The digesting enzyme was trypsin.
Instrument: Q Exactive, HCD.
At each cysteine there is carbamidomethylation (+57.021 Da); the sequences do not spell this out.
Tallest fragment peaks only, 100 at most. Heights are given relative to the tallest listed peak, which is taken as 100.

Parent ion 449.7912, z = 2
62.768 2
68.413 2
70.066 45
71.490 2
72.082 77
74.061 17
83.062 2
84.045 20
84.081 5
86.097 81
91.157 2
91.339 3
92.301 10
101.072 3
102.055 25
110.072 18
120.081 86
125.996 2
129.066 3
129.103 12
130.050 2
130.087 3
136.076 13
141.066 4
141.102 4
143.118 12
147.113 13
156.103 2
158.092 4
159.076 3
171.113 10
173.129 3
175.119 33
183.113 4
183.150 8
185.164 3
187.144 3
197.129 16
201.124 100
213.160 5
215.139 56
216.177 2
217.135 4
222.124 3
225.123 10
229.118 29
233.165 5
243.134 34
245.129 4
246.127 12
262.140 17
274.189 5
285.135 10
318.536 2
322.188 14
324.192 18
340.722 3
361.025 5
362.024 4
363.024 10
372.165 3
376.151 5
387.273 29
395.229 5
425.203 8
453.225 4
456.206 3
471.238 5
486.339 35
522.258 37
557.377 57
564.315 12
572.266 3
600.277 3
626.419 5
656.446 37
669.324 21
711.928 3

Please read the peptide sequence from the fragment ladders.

The precursor appears at m/z 449.7912 with charge 2+; its neutral mass is 897.568 Da.

y ions: C-terminus first, starting mass water plus a proton (19.018):
y1 175.119: +156.101 = R
y2 274.189: +99.070 = V
y3 387.273: +113.084 = L/I
y4 486.339: +99.066 = V
y5 557.377: +71.038 = A
y6 656.446: +99.069 = V
From the final y ion to the full peptide (MH+): 242.13 = a gap that could be E + L/I, or K + N

Reading, N- to C-terminus: <gap 242.13>VAVLVR (unresolved stretches are given as masses). Mass does not tell L from I, so L stands for either.

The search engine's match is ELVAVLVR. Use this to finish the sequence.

EL accounts for the 242.13 gap (calc. 242.127).
Peptide mass: 897.565 Da (calculated).

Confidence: 99%
Peak labels: 72.08 (imm(V)), 84.05 (imm(E-H2O)), 86.10 (imm(L/I)), 102.06 (a1), 143.12 (VA-CO internal), 158.09 (y1-NH3), 171.11 (VA internal), 175.12 (y1), 185.16 (LV-CO internal), 213.16 (LV internal), 215.14 (a2), 225.12 (b2-H2O), 243.13 (b2), 274.19 (y2), 324.19 (b3-H2O), 387.27 (y3), 395.23 (b4-H2O), 486.34 (y4), 557.38 (y5), 656.45 (y6)